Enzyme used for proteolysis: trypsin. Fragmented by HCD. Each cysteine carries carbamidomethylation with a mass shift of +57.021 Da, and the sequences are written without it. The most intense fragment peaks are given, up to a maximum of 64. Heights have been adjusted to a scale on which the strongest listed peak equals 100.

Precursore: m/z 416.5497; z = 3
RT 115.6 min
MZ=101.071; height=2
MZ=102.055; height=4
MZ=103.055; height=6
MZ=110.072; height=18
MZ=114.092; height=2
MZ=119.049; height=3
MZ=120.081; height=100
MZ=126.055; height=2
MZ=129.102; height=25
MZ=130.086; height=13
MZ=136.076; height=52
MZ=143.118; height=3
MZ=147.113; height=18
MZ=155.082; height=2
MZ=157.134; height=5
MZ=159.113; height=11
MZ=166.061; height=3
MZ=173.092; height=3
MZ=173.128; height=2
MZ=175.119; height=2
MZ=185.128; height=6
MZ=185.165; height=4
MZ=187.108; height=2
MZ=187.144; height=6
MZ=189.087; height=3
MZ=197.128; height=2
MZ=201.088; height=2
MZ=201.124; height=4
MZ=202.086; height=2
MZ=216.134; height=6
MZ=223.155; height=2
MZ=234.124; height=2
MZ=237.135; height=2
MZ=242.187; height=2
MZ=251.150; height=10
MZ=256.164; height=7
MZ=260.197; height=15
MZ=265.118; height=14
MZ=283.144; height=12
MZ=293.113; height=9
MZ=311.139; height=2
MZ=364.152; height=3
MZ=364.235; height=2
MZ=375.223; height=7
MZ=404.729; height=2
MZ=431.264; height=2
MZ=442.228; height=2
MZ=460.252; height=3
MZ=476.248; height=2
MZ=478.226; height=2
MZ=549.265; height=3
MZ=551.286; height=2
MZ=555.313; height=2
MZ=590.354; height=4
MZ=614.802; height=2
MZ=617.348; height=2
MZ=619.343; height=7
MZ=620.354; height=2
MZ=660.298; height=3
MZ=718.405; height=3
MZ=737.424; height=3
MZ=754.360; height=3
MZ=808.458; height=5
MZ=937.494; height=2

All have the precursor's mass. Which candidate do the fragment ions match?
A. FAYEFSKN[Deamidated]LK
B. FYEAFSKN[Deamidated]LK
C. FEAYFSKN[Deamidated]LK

Which one? B, FYEAFSKN[Deamidated]LK. Count of matched b and y ions: 5 for A, 9 for B and 5 for C.

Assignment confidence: 99%
Annotation: 147.113 = y1 +K, 260.197 = y2 +L, 375.223 = y3 +N[Deamidated], 590.354 = y5 +SK, 737.424 = y6 +F, 808.458 = y7 +A, 404.729 = y7^2, 937.494 = y8 +E, 311.139 = b2 +FY, 129.102 = y1-H2O, 130.086 = y1-NH3, 242.187 = y2-H2O, 460.252 = y8-H2O^2, 283.144 = a2, 173.092 = EA-CO internal, 201.088 = EA internal, 216.134 = SK internal, 265.118 = YE-CO internal, 293.113 = YE internal, 364.152 = YEA internal, 102.055 = imm(E), 120.081 = imm(F), 136.076 = imm(Y)